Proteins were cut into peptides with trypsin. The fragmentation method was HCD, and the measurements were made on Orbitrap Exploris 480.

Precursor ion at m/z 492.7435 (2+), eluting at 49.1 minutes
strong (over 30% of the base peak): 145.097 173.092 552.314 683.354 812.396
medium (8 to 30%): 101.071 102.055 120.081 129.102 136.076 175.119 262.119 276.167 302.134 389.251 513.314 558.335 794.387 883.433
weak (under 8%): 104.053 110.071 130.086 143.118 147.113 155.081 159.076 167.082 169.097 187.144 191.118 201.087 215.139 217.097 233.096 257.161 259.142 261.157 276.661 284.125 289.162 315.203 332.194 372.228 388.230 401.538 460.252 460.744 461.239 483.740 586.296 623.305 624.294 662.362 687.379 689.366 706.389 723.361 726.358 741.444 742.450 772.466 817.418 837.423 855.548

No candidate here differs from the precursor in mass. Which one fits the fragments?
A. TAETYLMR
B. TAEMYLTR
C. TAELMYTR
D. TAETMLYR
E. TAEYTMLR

B, namely TAEMYLTR. Matched b and y ions stand at 6 for A, 10 for B, 7 for C, 6 for D and 6 for E.

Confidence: almost certain
Peak assignments: immonium E (102.055); immonium M (104.053); immonium Y (136.076); a2 (145.097); b2-H2O (155.081); b2 (173.092); y1 (175.119); int. LT-CO (187.144); int. AE (201.087); int. LT (215.139); y2-NH3 (259.142); y2 (276.167); y4++ (276.661); b3-H2O (284.125); b3 (302.134); y3-NH3 (372.228); y3 (389.251); parent-H2O++ (483.740); y4 (552.314); y5 (683.354); y6-H2O (794.387); y6 (812.396); y7 (883.433)